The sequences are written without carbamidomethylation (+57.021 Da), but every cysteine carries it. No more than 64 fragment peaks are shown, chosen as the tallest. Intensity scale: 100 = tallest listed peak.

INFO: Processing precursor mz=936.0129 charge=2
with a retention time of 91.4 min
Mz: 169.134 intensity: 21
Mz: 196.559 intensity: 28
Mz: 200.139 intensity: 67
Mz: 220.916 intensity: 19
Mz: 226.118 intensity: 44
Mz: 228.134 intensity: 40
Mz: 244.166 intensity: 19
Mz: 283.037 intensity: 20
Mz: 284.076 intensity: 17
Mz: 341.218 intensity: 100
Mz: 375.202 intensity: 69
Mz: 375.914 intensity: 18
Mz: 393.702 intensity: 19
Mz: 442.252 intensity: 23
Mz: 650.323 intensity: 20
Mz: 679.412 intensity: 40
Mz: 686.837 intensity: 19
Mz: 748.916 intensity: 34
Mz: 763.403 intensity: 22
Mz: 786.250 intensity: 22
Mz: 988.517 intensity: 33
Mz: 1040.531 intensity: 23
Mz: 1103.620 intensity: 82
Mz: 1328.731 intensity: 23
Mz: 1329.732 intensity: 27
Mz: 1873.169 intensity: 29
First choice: NLFPAPQPNNVPVAAPPK
Confidence in the match: 90%
Molecular formula: C87H135N23O23 | Theoretical neutral mass: 1870.0101 Da | Share of listed intensity explained: 64% | Bonds covered: 7 of 17 | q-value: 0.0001 | Taxon: Sparus aurata | Measured neutral mass: 1870.011 Da | Order taken from the database: N1-L2, P4-A5, P6-Q7, P8-V11, P12-A15, P17-K18
Interpreted peaks:
y2	244.166
y3	341.218
y7	679.412
y11	1103.620
y13	1328.731
y15^2	748.916
b2	228.134
b3	375.202
a2	200.139
int PQ	226.118
int PQPNNV	650.323
y13 M+1	1329.732

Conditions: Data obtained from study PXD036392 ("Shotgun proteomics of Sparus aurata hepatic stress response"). The sample is from Sparus aurata. Recorded for this sample: material: liver; trial: overcrowding; time: 54 days. Digestion enzyme: trypsin. Tandem mass spectra were obtained on Q Exactive.